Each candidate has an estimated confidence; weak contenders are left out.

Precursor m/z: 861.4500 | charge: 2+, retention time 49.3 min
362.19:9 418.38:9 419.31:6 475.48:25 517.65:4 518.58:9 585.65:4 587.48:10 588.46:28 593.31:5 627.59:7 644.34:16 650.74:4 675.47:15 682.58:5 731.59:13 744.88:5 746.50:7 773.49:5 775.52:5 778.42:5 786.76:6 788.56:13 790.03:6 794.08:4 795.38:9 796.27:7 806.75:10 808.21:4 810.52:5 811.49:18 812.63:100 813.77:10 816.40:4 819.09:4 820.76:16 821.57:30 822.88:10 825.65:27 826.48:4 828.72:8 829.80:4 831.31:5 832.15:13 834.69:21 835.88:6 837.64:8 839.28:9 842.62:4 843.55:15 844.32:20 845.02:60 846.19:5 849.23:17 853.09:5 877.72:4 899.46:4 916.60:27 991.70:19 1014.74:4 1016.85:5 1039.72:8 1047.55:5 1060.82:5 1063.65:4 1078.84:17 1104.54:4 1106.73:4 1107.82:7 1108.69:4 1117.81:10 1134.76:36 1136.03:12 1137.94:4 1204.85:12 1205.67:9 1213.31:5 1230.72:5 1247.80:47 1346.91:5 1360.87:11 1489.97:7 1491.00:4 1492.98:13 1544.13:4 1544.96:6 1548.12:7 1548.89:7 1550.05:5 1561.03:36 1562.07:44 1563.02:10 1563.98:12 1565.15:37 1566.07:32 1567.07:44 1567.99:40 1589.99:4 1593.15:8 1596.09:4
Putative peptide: (tmtpro)-GILSMANSGPNSNR
Probability correct: 99%
Modifications: a TMTpro tag on the N-terminus | Molecular formula: C64[13C]7H121N21[15N]2O24S | Theoretical neutral mass: 1720.8851 Da | Precursor error: +0.2 ppm | Matched intensity: 27% | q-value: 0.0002 | Species: Homo sapiens | Precursor neutral mass: 1720.885 Da | Order taken from the database: P10-N11, S12-R14
Explained peaks:
m/z 1247.80: y12
m/z 1134.76: y11
m/z 588.46: b3
m/z 916.60: y9
m/z 475.48: b2
m/z 991.70: b7
m/z 1078.84: b8
m/z 644.34: y6
m/z 675.47: b4
m/z 788.56: b5-H2O
m/z 731.59: y7
m/z 1204.85: a10
m/z 1360.87: y13
m/z 1117.81: b9-H2O
m/z 806.75: b5
m/z 587.48: y5
m/z 362.19: b1
m/z 1230.72: y12-NH3
m/z 1060.82: b8-H2O
m/z 1346.91: b11
m/z 1047.55: y10
m/z 877.72: b6
m/z 899.46: y9-NH3

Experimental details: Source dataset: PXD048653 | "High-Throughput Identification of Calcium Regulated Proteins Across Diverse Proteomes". Biological source: Homo sapiens. The sample: strain: HEK293T; material: cell lysate, soluble fraction after heating; treatment: thermal gradient 42-62 °C (PISA). Digest: trypsin. Measured on Orbitrap Eclipse (CID). Expect fragment mass errors of up to 0.5 m/z.